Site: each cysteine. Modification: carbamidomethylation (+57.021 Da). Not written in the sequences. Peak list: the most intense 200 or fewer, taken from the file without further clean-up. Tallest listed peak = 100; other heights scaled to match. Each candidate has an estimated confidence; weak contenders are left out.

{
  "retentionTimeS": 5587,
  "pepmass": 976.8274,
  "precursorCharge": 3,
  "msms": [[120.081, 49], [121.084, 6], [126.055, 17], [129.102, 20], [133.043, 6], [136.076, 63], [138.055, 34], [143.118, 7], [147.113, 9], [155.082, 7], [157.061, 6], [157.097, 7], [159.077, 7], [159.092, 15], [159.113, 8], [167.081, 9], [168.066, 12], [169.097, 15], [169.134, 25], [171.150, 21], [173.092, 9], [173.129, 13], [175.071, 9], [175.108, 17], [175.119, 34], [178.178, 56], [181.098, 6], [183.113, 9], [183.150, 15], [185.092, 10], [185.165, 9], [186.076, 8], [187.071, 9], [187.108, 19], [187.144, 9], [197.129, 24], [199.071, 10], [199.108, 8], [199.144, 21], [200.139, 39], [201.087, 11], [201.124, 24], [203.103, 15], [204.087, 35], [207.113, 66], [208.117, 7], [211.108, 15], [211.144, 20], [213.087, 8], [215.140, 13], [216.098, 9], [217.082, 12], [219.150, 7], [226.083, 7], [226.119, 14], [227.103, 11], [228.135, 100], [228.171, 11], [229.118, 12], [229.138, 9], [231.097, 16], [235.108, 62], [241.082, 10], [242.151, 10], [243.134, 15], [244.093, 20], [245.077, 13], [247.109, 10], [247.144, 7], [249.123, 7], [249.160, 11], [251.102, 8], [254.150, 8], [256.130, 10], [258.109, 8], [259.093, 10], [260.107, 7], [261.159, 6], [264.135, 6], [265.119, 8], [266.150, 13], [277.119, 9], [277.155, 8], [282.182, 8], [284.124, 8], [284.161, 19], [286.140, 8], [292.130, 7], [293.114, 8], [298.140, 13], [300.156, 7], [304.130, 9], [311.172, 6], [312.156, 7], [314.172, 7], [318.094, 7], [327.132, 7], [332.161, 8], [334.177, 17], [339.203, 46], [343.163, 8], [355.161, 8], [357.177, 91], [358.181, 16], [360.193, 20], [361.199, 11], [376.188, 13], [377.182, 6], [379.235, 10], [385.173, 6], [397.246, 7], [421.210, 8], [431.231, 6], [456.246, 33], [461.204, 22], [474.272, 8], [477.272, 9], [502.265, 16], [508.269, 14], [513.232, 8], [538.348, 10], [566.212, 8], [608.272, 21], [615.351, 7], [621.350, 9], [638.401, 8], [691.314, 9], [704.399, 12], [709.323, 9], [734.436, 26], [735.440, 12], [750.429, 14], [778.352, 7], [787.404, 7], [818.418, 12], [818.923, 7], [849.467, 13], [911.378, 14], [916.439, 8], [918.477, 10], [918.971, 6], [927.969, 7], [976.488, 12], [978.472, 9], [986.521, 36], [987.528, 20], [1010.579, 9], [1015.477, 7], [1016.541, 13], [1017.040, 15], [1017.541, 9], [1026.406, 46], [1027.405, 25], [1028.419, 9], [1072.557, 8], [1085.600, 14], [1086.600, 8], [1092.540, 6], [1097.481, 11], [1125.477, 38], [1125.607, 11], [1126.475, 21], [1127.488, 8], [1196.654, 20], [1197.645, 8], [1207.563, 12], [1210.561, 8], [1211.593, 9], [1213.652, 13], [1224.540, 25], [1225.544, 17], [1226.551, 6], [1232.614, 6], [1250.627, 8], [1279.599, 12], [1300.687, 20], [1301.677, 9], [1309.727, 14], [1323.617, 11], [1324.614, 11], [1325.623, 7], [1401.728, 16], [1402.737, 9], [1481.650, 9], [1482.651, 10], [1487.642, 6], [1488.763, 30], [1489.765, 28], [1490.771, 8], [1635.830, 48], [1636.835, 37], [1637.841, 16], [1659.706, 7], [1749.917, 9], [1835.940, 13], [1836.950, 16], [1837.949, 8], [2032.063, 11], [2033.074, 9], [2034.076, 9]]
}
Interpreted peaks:
- F immonium, 120.081
- F immonium 13C, 121.084
- W immonium, 159.092
- y1, 175.119
- a2, 207.113
- a2 13C, 208.117
- b2, 235.108
- int PVS-H2O, 266.150
- int PVS, 284.161
- b3, 334.177
- int PVSI, 397.246
- b4, 421.210
- y3, 508.269
- y4, 621.350
- y5, 734.436
- y5 13C, 735.440
- y13(2+), 818.418
- y13(2+) 13C, 818.923
- y6, 849.467
- y15(2+), 918.477
- y7, 986.521
- y7 13C, 987.528
- y17(2+), 1016.541
- y17(2+) 13C, 1017.040
- y17(2+) 13C2, 1017.541
- y8, 1085.600
- y8 13C, 1086.600
- y9, 1213.652
- y10, 1300.687
- y11, 1401.728
- y11 13C, 1402.737
- y12, 1488.763
- y12 13C, 1489.765
- y12 13C2, 1490.771
- y13, 1635.830
- y13 13C, 1636.835
- y13 13C2, 1637.841
- y15, 1835.940
- y15 13C, 1836.950
- y15 13C2, 1837.949
- y17, 2032.063
- y17 13C, 2033.074
- y17 13C2, 2034.076
Peptide: SFVSSSSSQPVSIFSTSQVHDLIFWR
Conf.: probable, 95%
Calculated monoisotopic mass: 2927.4454 Da; Cleavages seen: 17 of 25; Observed mass: 2927.460 Da; Residues whose order the peaks leave open: S1-F2, S5-Q9, P10-V11, S12-I13, F24-W25

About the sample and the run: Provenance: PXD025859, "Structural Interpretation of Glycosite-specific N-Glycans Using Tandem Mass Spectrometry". Recorded for this sample: organism: Mus musculus; material: brain; treatment: sialidase. Cleavage enzyme: trypsin. Run on Orbitrap Fusion Lumos, fragmented with HCD.